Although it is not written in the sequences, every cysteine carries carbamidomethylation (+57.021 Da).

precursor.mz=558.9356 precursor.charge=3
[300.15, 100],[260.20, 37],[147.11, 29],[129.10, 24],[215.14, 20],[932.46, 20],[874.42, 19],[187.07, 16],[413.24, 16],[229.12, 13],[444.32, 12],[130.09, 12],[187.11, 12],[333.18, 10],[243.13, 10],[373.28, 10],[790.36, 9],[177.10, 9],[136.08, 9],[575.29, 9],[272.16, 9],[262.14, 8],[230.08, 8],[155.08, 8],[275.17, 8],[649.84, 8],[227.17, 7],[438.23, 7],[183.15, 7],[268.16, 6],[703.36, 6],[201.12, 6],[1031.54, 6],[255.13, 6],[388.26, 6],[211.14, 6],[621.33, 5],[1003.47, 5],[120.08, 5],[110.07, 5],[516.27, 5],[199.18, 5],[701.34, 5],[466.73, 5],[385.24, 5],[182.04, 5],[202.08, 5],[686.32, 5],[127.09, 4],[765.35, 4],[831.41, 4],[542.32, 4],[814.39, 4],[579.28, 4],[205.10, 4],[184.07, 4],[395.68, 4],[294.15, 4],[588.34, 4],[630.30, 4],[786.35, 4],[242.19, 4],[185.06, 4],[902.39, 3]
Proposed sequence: NDM(+15.99)GPLVTQQHYQK
Probability correct: 0.99
PTMs: oxidation on M3
Formula: C71H111N21O24S
Calculated mass: 1673.7832 Da
Error: +1.1 ppm
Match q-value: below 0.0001
Neutral mass: 1673.785 Da
Annotated peaks:
y1	147.11
y2	275.17
y3	438.23
y4	575.29
y5	703.36
y6	831.41
y7	932.46
y7^2	466.73
y8	1031.54
y8^2	516.27
y10^2	621.33
y11^2	649.84
b2	230.08
y1-18	129.10
y1-17	130.09
y5-17	686.32
y6-17	814.39
a2	202.08
internal-GPL	268.16
Imm-H	110.07
Imm-Y	136.08

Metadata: Enzyme: trypsin. Fragment spectra were generated by HCD and measured on Q Exactive.